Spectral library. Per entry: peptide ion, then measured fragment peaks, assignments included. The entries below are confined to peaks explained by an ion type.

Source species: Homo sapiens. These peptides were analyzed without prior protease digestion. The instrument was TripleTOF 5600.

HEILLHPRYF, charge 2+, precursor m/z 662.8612
1324.71=100% prec, 719.36=83% y_5, 267.11=44% b_2, 1058.61=43% y_8, 945.54=42% y_7,
582.30=32% y_4, 1187.66=29% y_9, 362.18=28% b_3-H2O, 239.12=26% a_2, 249.10=26% b_2-H2O,
493.28=24% b_4, 380.20=22% b_3, 1041.59=22% y_8-NH3, 832.44=22% y_6, 110.07=21% imm(H),
606.37=19% b_5
Match confidence: 99%